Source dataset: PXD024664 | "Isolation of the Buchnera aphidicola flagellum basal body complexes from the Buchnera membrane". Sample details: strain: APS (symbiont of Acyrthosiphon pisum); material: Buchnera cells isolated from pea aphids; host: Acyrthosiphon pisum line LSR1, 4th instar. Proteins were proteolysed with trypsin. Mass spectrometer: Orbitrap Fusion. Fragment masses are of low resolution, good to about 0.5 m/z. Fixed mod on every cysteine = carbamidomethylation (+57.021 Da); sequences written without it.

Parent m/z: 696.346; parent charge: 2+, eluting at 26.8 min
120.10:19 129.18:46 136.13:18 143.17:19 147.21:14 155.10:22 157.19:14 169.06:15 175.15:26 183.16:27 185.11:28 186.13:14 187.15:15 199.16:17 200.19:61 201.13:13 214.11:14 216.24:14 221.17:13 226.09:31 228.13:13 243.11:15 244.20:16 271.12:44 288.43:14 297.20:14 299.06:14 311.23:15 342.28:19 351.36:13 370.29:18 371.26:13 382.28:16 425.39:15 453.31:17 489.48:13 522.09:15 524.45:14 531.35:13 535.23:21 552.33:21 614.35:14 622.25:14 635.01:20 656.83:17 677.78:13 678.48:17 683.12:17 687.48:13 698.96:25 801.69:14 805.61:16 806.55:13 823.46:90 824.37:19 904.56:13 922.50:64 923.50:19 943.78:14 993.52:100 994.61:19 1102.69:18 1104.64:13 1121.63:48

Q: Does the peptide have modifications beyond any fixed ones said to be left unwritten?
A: No modification to report.

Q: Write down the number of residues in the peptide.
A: It contains 13 residues.

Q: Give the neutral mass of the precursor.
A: The m/z less the proton mass (1.00728), all multiplied by 2, is 1390.677 Da.

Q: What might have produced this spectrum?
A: GAAAQAVQCFNVR
Match confidence: confident
Also possible: none close

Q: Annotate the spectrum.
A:
175.15 y1
535.23 y4
823.46 y6
922.50 y7
993.52 y8
1121.63 y9
129.18 b2
200.19 b3
271.12 b4
157.19 y1-H2O
370.29 y3-H2O
382.28 b5-NH3
552.33 b7-NH3
243.11 a4
687.48 p-H2O(2+)
120.10 imm(F)
824.37 y6 M+1
923.50 y7 M+1
994.61 y8 M+1

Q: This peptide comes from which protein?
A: N-acetyl-gamma-glutamyl-phosphate reductase (argC, P57156), residues 312 to 324.

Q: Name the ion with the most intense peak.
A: m/z 993.52 is assigned as y8, that is, the last 8 residues (AVQCFNVR), charge 1+.

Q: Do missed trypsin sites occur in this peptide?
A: None.

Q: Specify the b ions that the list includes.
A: b2, b3 and b4.